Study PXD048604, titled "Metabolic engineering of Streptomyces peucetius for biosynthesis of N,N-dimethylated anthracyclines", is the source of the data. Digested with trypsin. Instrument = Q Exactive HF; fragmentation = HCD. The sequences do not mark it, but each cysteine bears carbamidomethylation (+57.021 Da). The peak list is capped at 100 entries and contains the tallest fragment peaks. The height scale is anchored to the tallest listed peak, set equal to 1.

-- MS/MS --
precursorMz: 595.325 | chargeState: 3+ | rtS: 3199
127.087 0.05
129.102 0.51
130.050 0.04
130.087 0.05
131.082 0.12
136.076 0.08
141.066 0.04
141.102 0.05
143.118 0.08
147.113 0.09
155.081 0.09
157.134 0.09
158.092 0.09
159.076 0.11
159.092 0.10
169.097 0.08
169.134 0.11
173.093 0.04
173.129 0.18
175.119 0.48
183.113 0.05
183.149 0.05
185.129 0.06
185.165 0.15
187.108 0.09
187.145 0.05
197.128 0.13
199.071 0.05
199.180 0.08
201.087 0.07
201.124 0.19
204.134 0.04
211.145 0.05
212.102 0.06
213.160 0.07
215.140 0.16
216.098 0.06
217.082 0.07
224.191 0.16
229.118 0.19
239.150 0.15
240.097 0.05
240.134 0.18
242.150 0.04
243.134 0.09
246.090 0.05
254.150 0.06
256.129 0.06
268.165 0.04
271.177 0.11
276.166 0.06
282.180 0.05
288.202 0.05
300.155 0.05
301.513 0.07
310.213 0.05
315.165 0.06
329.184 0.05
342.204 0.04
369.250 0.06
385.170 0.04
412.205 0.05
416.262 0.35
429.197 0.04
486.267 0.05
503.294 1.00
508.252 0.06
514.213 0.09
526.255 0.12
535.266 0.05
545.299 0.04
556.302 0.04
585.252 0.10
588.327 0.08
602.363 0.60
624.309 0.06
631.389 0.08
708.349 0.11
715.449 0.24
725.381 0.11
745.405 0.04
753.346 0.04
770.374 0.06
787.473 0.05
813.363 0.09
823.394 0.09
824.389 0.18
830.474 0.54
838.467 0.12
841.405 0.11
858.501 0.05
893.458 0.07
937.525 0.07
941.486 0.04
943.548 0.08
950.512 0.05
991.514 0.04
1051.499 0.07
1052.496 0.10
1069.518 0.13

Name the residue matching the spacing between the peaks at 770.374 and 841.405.
The residue mass of alanine (A) is 71.037, which matches the gap of 71.031.

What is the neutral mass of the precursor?
Evaluating 3 × (m/z − 1.00728) gives 1782.953 Da.

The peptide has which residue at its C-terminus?
Arginine, i.e. R.

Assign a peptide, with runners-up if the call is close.
QKPASEEAIDLVSGALR - 99%

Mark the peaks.
y1	175.119
y2	288.202
y4	416.262
y5	503.294
y6	602.363
y7	715.449
y8	830.474
b7	770.374
b8	841.405
b10	1069.518
b10++	535.266
y1-NH3	158.092
y2-NH3	271.177
y5-NH3	486.267
b2-H2O	239.150
b2-NH3	240.134
b3-NH3++	169.097
b7-NH3	753.346
b8-H2O	823.394
b8-H2O++	412.205
b10-H2O	1051.499
b10-NH3	1052.496
b10-H2O++	526.255
int. AS-CO	131.082
int. AS-H2O	141.066
int. AI-CO	157.134
int. AS	159.076
int. EA-CO	173.093
int. AI	185.129
int. LV-CO	185.165
int. VS	187.108
int. SE-H2O	199.071
int. EA	201.087
int. ID-CO	201.124
int. LV	213.160
int. SGA	216.098
int. SE	217.082
int. ID	229.118
int. GAL	242.150
int. PAS	256.129
int. AID	300.155
int. VSGA	315.165
int. SGAL	329.184
int. IDL	342.204
int. PASE	385.170
int. EAID	429.197
int. PASEE	514.213
int. PASEEA	585.252